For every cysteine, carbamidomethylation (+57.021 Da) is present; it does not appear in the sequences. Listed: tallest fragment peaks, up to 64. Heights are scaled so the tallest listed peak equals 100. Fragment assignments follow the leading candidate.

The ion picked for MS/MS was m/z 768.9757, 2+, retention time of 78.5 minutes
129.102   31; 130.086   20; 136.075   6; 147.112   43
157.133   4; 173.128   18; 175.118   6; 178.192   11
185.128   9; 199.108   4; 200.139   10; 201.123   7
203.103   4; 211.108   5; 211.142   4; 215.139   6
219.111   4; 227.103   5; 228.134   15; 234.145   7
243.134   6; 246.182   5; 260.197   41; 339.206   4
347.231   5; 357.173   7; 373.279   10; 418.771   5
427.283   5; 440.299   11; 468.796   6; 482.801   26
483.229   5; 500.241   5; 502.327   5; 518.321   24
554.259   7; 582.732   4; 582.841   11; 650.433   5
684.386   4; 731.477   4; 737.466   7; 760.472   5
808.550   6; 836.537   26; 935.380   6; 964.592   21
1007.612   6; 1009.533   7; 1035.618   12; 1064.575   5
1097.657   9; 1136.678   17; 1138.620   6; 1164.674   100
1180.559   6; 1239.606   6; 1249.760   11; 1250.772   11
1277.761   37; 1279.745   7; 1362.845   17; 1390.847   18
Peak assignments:
147.112  y1 +K
260.197  y2 +L
373.279  y3 +I
502.327  y4 +E
1097.657  y10
185.128  b2 +LA
440.299  b4 +VR
650.433  b6 +PL
737.466  b7 +S
836.537  b8 +V
418.771  b8 2+
964.592  b9 +Q
482.801  b9 2+
1035.618  b10 +A
518.321  b10 2+
1164.674  b11 +E
582.841  b11 2+
1277.761  b12 +I
1390.847  b13 +L
129.102  y1-H2O
130.086  y1-NH3
684.386  y6-NH3
157.133  a2
1136.678  a11
1249.760  a12
1362.845  a13
760.472  precursor-NH3 2+
173.128  LS-CO internal
200.139  VQ-CO internal
201.123  LS internal
211.142  PL internal
215.139  EI-CO internal
228.134  VQ internal
243.134  EI internal
1250.772  a12 M+1
Candidate: LAVRPLSVQAEILK
Reliability: high, 99%
Elemental formula: C70H125N19O19 | Theoretical neutral mass: 1535.9399 Da | Precursor mass error: -2.0 ppm | Backbone bonds with an ion: 10 of 13 | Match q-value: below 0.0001 | Precursor neutral mass: 1535.937 Da | Residues whose order the peaks leave open: L1-A2, V3-R4, P5-L6

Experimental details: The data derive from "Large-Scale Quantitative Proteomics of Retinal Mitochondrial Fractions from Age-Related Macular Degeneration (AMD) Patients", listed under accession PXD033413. The analysed material came from Homo sapiens. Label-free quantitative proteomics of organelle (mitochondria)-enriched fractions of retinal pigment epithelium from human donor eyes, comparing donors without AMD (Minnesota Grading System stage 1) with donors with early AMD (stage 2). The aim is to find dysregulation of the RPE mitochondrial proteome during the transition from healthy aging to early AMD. Conditions of this sample: material: retinal pigment epithelium, organelle-enriched fraction; clinical group: early AMD (Minnesota Grading System stage 2). The digestion used trypsin. Spectra were acquired on Orbitrap Fusion Lumos.